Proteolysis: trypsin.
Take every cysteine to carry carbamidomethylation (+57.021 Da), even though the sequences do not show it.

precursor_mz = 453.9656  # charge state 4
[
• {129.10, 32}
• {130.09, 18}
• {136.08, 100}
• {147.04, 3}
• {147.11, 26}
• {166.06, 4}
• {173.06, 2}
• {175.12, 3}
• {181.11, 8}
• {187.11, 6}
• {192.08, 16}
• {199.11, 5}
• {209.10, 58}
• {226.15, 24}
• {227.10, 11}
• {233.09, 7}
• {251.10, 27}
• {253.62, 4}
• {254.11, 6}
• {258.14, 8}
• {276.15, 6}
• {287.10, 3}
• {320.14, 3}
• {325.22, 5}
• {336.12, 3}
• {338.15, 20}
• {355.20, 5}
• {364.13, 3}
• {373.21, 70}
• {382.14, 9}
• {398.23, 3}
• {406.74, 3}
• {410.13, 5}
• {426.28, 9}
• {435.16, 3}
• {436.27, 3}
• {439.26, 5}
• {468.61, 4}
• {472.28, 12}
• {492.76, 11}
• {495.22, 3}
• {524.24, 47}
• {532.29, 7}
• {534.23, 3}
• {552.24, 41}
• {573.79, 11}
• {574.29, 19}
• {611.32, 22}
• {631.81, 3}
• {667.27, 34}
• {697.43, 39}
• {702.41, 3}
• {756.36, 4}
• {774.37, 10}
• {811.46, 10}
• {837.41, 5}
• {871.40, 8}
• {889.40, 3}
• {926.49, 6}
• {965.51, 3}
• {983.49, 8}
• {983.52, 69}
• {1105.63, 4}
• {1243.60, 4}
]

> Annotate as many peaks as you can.
147.11 [y1 +K] | 276.15 [y2 +E] | 373.21 [y3 +P] | 187.11 [y3^2] | 472.28 [y4 +V] | 697.43 [y6 +PK] | 811.46 [y7 +N] | 926.49 [y8 +D] | 983.52 [y9 +G] | 573.79 [y10^2 +Y] | 871.40 [y15^2] | 209.10 [b2 +AH] | 338.15 [b3 +E] | 552.24 [b5 +DV] | 667.27 [b6 +D] | 129.10 [y1-H2O] | 130.09 [y1-NH3] | 258.14 [y2-H2O] | 355.20 [y3-H2O] | 965.51 [y9-H2O] | 1243.60 [y11-H2O] | 320.14 [b3-H2O] | 435.16 [b4-H2O] | 534.23 [b5-H2O] | 181.11 [a2] | 524.24 [a5] | 173.06 [internal-GD] | 199.11 [internal-PE-CO] | 226.15 [internal-PK] | 227.10 [internal-PE] | 287.10 [internal-GDN] | 325.22 [internal-PKV] | 336.12 [internal-DYG] | 364.13 [internal-HED-H2O] | 382.14 [internal-HED] | 439.26 [internal-NPKV] | 136.08 [Imm-Y]

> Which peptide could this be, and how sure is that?
AHEDVDYGDNPKVPEK (prob. 99%)

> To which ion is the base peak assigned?
m/z 136.08 is identified as Imm-Y, representing the immonium ion of tyrosine.